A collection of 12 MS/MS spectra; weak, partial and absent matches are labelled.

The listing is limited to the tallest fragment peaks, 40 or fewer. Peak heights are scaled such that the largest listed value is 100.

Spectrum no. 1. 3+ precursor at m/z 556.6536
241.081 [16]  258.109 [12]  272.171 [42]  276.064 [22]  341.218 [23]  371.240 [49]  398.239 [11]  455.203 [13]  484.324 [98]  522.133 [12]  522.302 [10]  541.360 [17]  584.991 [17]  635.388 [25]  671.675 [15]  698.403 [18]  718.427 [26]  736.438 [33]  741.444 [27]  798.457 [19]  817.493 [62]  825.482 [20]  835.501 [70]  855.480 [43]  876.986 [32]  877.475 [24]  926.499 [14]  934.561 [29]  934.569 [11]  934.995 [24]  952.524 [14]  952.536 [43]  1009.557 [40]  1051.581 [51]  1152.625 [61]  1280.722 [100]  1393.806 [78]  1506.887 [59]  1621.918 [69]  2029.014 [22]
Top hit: ILNVAFGPGGWALVPR via the M+1 peak
Assignment confidence: 0.99
Close rivals: none
What each peak is:
y2: 272.171
b3: 341.218
y3: 371.240
internal LNVA: 398.239
y4: 484.324
y6: 741.444
y7: 798.457
y8: 855.480
b10: 926.499
y9: 952.536
y10: 1009.557

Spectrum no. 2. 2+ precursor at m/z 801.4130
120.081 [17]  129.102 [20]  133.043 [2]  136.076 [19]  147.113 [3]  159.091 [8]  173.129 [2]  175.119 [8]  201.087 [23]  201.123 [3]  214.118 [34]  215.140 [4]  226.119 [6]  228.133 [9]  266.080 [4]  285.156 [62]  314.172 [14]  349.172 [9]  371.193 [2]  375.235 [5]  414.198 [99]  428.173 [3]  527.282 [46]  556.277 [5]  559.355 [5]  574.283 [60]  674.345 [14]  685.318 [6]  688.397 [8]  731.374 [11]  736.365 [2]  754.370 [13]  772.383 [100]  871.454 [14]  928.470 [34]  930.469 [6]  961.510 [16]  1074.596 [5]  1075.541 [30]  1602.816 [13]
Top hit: [Carbamyl]-GLAELFGVPTPQSDK
Assignment confidence: 0.85
Close rivals: none
What each peak is:
immonium F: 120.081
y1-18: 129.102
y1: 147.113
internal AE: 201.087
b2: 214.118
internal PQ: 226.119
b3: 285.156
internal LAE: 314.172
y3: 349.172
b4: 414.198
b5: 527.282
y5-18: 556.277
y5: 574.283
b6: 674.345
b7: 731.374
y7-18: 754.370
y7: 772.383
y8: 871.454
y9: 928.470
y10: 1075.541

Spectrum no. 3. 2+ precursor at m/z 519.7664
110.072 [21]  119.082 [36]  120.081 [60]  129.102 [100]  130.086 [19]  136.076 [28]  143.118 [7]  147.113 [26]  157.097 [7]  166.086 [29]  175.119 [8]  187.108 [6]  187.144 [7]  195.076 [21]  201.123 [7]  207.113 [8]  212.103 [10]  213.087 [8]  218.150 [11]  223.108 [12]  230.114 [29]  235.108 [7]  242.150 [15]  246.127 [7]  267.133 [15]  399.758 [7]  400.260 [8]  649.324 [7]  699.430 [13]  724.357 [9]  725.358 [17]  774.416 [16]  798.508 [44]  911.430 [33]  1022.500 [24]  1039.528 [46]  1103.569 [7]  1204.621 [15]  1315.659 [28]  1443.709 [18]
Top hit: KWDDYLAK
Assignment confidence: 0.65
Close rivals: none
What each peak is:
y1-18: 129.102
y1-17: 130.086
immonium Y: 136.076
y1: 147.113
y2-17: 201.123
y2: 218.150
y6: 724.357

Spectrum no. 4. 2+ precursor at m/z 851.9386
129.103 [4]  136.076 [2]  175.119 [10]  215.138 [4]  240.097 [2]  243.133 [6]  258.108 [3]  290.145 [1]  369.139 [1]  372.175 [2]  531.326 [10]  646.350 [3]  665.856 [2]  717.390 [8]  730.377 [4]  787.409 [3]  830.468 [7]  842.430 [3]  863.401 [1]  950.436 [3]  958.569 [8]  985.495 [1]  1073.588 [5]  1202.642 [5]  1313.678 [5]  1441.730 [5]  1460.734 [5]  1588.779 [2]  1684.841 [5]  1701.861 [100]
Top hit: LEEQEDKLADLKDR via the M+1 peak
Assignment confidence: 0.99
Close rivals: none
What each peak is:
y1: 175.119
a2: 215.138
internal EQ-18: 240.097
b2: 243.133
internal EQ: 258.108
y2: 290.145
b3: 372.175
y4: 531.326
y5: 646.350
y11^2: 665.856
y6: 717.390
y12^2: 730.377
y7: 830.468
p-18^2: 842.430
y8: 958.569
b8: 985.495
y9: 1073.588
y10: 1202.642
y11-17: 1313.678
y12-18: 1441.730
y13: 1588.779
p: 1701.861

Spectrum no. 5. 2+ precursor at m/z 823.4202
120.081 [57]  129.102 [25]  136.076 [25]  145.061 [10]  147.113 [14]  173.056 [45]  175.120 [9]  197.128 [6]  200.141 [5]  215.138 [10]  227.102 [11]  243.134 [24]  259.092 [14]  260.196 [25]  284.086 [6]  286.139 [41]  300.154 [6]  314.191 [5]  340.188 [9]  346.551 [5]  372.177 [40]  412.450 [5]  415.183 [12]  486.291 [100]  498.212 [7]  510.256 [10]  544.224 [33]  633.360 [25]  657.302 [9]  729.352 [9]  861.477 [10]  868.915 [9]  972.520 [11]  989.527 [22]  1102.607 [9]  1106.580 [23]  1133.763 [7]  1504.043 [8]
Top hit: [Carbamyl]-ELEELQDLFPEIK
Assignment confidence: 0.90
Close rivals: none
What each peak is:
immonium F: 120.081
y1-18: 129.102
a1: 145.061
y1: 147.113
b1: 173.056
internal LE-28: 215.138
internal PE: 227.102
internal LE: 243.134
internal EE: 259.092
y2: 260.196
b2: 286.139
internal PEI: 340.188
internal LEE: 372.177
b3: 415.183
y4: 486.291
b4: 544.224
y5: 633.360
b5: 657.302
y7: 861.477
y8: 989.527
y9: 1102.607

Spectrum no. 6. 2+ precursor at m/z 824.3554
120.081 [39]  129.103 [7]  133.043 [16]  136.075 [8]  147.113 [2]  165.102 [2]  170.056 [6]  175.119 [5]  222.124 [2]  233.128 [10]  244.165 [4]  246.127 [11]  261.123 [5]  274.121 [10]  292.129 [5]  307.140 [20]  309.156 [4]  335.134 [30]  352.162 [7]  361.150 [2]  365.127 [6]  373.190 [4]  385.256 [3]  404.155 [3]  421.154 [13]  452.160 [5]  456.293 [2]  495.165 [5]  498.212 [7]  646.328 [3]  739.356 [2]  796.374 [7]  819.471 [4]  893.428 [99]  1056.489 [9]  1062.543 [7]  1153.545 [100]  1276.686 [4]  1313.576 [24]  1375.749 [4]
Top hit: [Carbamyl]-SGFC[Carbamidomethyl]PYPGGAIC[Carbamidomethyl]YR
Assignment confidence: 0.90
Close rivals: none
What each peak is:
immonium F: 120.081
immonium C(cam): 133.043
immonium Y: 136.075
b2-18: 170.056
y1: 175.119
internal PY-28: 233.128
internal IC[Carbamidomethyl]-28: 246.127
internal PY: 261.123
internal IC[Carbamidomethyl]: 274.121
a3: 307.140
b3: 335.134
internal GFC[Carbamidomethyl]: 365.127
internal C[Carbamidomethyl]PY: 421.154
b4: 495.165
y3: 498.212
y6: 739.356
y7: 796.374
y8: 893.428
y9: 1056.489
y10: 1153.545
y11: 1313.576

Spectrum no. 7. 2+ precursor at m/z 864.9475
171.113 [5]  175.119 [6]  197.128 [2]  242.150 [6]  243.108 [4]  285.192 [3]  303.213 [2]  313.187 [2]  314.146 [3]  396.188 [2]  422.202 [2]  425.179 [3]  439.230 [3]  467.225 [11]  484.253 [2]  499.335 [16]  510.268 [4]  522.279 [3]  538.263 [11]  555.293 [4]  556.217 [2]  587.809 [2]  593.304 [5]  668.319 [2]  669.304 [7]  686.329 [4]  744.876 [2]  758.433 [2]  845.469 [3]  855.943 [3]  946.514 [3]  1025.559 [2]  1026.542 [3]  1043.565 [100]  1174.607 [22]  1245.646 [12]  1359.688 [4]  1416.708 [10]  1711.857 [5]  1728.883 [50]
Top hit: LGAAGNAMPTSC[Carbamidomethyl]VPVKR
Assignment confidence: 0.99
Close rivals: none
What each peak is:
b2: 171.113
y1: 175.119
internal VP: 197.128
b3: 242.150
internal AGN: 243.108
a4: 285.192
y2: 303.213
b4: 313.187
internal AAGN: 314.146
b6-17: 467.225
b6: 484.253
y4: 499.335
b7-17: 538.263
b7: 555.293
y10^2: 587.809
b8-18: 668.319
b8-17: 669.304
b8: 686.329
y6: 758.433
y7: 845.469
p-18^2: 855.943
y8: 946.514
y9-18: 1025.559
y9-17: 1026.542
y9: 1043.565
y10: 1174.607
y11: 1245.646
y12: 1359.688
y13: 1416.708
p: 1728.883

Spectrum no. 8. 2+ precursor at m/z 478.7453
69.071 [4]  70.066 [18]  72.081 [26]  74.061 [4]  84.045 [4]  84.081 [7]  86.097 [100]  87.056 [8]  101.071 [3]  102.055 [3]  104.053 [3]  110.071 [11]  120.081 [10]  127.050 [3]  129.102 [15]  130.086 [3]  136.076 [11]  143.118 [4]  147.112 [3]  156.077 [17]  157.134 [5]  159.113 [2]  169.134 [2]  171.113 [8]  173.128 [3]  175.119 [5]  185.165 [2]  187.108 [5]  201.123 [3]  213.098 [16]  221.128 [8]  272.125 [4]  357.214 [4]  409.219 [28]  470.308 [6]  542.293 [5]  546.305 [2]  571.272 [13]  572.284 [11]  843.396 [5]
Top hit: IGDVYPVGH
Assignment confidence: 0.99
Close rivals: none
What each peak is:
immonium P: 70.066
immonium V: 72.081
immonium L/I: 86.097
immonium H: 110.071
immonium Y: 136.076
a2: 143.118
y1: 156.077
b2: 171.113
y2: 213.098
internal GDV: 272.125
y4: 409.219
y5: 572.284
y8: 843.396

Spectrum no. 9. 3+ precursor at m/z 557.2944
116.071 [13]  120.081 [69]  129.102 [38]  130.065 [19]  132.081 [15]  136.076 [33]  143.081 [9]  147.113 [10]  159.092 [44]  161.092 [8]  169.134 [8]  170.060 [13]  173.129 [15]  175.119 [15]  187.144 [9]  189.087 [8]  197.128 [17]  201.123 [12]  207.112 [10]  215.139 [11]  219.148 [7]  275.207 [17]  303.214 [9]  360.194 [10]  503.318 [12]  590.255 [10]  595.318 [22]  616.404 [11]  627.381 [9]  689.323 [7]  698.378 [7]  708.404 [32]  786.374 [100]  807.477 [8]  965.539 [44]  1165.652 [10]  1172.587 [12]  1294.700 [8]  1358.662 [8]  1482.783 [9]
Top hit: WSTESIGTVLYEKR via the M+1 peak
Assignment confidence: 0.99
Close rivals: none
What each peak is:
immonium Y: 136.076
immonium W: 159.092
y1: 175.119
y2: 303.214
y4: 595.318
y12^2: 698.378
y5: 708.404
y6: 807.477
y8: 965.539
y10: 1165.652
y11: 1294.700
y13: 1482.783

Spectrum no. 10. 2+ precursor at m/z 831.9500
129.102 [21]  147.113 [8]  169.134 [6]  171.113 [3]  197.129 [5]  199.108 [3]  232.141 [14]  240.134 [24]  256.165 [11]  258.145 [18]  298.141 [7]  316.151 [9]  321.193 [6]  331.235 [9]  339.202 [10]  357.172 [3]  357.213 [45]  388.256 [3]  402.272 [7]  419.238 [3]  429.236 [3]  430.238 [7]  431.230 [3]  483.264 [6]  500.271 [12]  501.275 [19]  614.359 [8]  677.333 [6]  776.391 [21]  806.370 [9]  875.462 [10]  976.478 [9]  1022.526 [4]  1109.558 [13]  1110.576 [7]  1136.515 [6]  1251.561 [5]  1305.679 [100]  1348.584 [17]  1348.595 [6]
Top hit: EKVPVSFVGTITGDGR via the M+1 peak
Assignment confidence: 0.90
Close rivals: none
What each peak is:
internal VP-28: 169.134
internal VP: 197.129
y2: 232.141
b2-18: 240.134
b2: 258.145
b3-18: 339.202
b3: 357.213
internal PVSF: 431.230
y8: 776.391
y9: 875.462
y10: 1022.526
y11: 1109.558
y13: 1305.679

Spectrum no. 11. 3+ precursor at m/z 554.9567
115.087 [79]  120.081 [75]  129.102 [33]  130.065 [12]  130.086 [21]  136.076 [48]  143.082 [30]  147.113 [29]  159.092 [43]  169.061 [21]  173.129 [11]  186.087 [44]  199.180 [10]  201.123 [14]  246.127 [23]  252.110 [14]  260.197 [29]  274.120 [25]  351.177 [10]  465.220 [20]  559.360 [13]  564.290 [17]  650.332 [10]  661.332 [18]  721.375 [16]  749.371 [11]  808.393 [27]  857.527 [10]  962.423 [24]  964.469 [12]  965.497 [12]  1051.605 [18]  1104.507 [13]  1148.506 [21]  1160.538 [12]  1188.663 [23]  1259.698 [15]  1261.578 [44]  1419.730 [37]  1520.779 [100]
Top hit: [Carbamyl]-VTC[Carbamidomethyl]AHGHGQIWLIK
Assignment confidence: 0.75
Close rivals: none
What each peak is:
a1: 115.087
y1-18: 129.102
y1-17: 130.086
b1: 143.082
y1: 147.113
immonium W: 159.092
internal GQ: 186.087
internal GHG: 252.110
y2: 260.197
y4: 559.360
y7: 857.527
y9: 1051.605
b10: 1104.507
y10: 1188.663
y11: 1259.698
y12: 1419.730
y13: 1520.779

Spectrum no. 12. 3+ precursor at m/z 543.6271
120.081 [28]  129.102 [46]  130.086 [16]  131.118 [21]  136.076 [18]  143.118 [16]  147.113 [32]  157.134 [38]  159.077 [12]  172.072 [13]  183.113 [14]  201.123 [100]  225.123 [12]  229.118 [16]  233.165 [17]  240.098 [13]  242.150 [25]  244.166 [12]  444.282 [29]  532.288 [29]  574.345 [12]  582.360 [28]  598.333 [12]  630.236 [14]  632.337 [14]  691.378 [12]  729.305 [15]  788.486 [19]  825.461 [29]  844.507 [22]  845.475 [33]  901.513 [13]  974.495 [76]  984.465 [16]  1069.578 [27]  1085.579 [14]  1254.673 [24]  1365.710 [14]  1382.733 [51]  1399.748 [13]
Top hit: DLQQEISNKQPSIK via the M+1 peak
Assignment confidence: 0.80
Close rivals: none
What each peak is:
y1-18: 129.102
y1-17: 130.086
y1: 147.113
a2: 201.123
b2: 229.118
y4: 444.282
y12-18^2: 691.378
y8: 901.513
y11-17: 1254.673
y12-17: 1382.733
y12: 1399.748

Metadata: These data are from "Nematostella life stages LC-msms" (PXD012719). Sampled organism(s): Nematostella vectensis. The protease used was trypsin. Acquired on Q Exactive. Processing: isotope clusters collapsed and converted to charge 1; other peaks left as measured.